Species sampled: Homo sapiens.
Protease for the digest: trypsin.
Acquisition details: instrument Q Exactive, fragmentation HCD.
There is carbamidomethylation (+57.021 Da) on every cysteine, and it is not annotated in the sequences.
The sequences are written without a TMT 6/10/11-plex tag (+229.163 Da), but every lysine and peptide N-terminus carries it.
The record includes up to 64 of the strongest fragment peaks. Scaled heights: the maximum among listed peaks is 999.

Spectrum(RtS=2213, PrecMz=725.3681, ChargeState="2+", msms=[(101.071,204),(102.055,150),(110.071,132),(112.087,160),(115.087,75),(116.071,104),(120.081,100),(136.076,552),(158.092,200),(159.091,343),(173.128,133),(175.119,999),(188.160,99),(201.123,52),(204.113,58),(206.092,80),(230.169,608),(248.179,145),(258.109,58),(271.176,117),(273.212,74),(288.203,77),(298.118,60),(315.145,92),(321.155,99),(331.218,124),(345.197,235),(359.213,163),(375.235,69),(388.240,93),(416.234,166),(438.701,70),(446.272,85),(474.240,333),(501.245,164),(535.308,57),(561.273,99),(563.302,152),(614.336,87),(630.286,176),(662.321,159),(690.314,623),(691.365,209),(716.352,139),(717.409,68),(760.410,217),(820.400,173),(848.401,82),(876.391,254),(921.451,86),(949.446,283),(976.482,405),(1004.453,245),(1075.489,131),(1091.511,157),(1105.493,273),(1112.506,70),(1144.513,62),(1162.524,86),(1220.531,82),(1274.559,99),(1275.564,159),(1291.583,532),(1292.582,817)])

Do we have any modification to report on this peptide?
None to report.

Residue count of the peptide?
10 residues long.

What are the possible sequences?
EDSEWQASLR [90%]

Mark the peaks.
175.119 y1, 690.314 b4, 230.169 tag ion, 976.482 y8, 159.091 immonium W, 474.240 b2, 876.391 b5, 1004.453 b6, 760.410 y6, 101.071 immonium Q, 158.092 y1-NH3, 359.213 b1, 112.087 immonium R-NH3, 662.321 a4, 1091.511 y9, 102.055 immonium E, 716.352 prec-H2O 2+, 173.128 int(SL-CO), 1075.489 b7, 331.218 a1, 271.176 y2-NH3, 561.273 b3, 315.145 int(WQ), 1162.524 b8, 446.272 y4, 848.401 a5, 288.203 y2, 375.235 y3, 1144.513 b8-H2O, 201.123 int(SL)

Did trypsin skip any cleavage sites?
Zero.